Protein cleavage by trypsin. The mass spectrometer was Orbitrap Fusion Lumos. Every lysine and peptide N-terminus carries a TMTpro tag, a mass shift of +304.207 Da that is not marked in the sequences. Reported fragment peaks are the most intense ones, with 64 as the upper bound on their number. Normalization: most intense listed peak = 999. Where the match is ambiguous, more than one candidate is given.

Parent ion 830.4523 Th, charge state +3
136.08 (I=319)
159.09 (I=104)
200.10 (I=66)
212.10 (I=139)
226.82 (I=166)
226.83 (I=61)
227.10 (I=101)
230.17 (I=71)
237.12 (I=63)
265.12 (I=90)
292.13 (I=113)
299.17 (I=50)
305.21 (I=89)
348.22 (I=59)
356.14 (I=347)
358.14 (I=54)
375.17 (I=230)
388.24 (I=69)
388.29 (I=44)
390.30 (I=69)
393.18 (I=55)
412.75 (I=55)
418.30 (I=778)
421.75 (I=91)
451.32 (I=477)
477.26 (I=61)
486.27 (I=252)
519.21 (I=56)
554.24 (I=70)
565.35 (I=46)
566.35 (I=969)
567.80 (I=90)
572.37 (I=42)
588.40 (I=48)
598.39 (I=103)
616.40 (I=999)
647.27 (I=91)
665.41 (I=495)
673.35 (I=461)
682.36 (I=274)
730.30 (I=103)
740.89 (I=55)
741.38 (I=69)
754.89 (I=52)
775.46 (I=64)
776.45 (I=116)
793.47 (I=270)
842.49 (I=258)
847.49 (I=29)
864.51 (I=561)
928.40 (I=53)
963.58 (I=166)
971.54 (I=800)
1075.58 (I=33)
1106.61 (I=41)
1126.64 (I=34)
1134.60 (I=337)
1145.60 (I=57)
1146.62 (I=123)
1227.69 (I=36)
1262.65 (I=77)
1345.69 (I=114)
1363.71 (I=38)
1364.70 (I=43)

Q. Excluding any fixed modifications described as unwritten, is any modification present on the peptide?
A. No modifications to list.

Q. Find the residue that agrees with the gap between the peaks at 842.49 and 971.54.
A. The distance between the peaks is 129.05, which fits the residue mass of glutamate (E), 129.04.

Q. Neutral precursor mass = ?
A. 2488.335 Da, from (m/z − 1.00728) × 3.

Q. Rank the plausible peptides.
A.
1. LPTPEEYQTYVAQVDK, almost certain

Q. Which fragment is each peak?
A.
- Y immonium, 136.08
- AQ internal, 200.10
- PE internal, 227.10
- TY-CO internal, 237.12
- TY internal, 265.12
- YQ internal, 292.13
- VAQ internal, 299.17
- intact tag, 305.21
- PEE internal, 356.14
- YQT-H2O internal, 375.17
- y4-H2O++, 388.24
- a1, 390.30
- YQT internal, 393.18
- b1, 418.30
- y1, 451.32
- PEEY internal, 519.21
- PTPEE internal, 554.24
- y2, 566.35
- a3, 588.40
- b3-H2O, 598.39
- b3, 616.40
- PEEYQ internal, 647.27
- y3, 665.41
- y4-H2O, 775.46
- y4-NH3, 776.45
- y4, 793.47
- b5, 842.49
- y5-NH3, 847.49
- y5, 864.51
- y6, 963.58
- b6, 971.54
- a7, 1106.61
- y7, 1126.64
- b7, 1134.60
- y8, 1227.69
- b8, 1262.65
- b9-H2O, 1345.69
- b9, 1363.71
- b9 iso1, 1364.70

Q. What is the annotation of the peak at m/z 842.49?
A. mz=842.49; ion=b5; description=the first 5 residues (LPTPE), charge 1+

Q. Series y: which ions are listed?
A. y1, y2, y3, y4, y5, y6, y7 and y8.

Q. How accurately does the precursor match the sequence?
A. Calculation gives m/z 830.4522, hence an error of +0.2 ppm.

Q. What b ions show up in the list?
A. b1, b3, b5, b6, b7, b8 and b9.